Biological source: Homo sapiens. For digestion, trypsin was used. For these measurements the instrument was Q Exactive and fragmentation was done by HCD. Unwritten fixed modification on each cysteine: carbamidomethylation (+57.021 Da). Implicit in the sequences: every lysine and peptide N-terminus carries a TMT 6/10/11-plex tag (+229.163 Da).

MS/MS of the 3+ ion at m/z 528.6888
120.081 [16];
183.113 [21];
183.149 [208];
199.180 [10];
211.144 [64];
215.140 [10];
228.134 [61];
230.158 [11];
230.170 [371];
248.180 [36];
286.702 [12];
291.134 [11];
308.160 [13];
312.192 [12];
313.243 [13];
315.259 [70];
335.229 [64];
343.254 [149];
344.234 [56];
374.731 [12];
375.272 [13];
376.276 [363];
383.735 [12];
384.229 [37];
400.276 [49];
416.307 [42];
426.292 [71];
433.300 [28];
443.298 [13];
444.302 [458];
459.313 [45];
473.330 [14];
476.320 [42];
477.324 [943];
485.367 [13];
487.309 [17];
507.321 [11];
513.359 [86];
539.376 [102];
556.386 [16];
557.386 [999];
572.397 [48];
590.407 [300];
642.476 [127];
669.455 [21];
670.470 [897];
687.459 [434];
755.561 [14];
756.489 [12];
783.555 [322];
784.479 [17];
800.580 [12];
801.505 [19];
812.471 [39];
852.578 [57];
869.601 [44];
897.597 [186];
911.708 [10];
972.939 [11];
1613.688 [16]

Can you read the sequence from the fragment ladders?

Taking the precursor at m/z 528.6888 with its charge of 3+, we get a neutral mass of 1583.045 Da.

The y ions, taken from the C-terminus, build up from water plus a proton (19.018):
y1 376.276: +357.258 = K(+229.16)
y2 477.324: +101.048 = T
y3 590.407: +113.083 = L/I
y4 687.459: +97.052 = P
y5 801.505: +114.046 = N
Subtract the last y ion from the whole peptide (MH+): 782.55 = an open gap

Series: b; read from: N-terminus; start: a proton (1.007):
b1 343.254: +342.247 = L/I with the terminal +229.16
b2 444.302: +101.048 = T
b3 557.386: +113.084 = L/I
b4 670.470: +113.084 = L/I
b5 783.555: +113.085 = L/I
b6 897.597: +114.042 = N

The matched peptide reads LTLILNPLTK and has a calculated mass of 1583.043 Da. These steps cannot tell L from I.

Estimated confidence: 0.99
Ion assignments:
PL-CO internal: 183.149
PL internal: 211.144
TL internal: 215.140
LN internal: 228.134
y2-H2O^2+: 230.158
whole tag: 230.170
y3-H2O^2+: 286.702
PLT internal: 312.192
a1: 315.259
y4-H2O^2+: 335.229
b1: 343.254
y4^2+: 344.234
y1: 376.276
a2: 416.307
b2-H2O: 426.292
b2: 444.302
y2-H2O: 459.313
y2: 477.324
b3-H2O: 539.376
b3: 557.386
y3-H2O: 572.397
y3: 590.407
a4: 642.476
y4-H2O: 669.455
b4: 670.470
y4: 687.459
a5: 755.561
b5: 783.555
y5-NH3: 784.479
y5: 801.505
a6: 869.601
b6: 897.597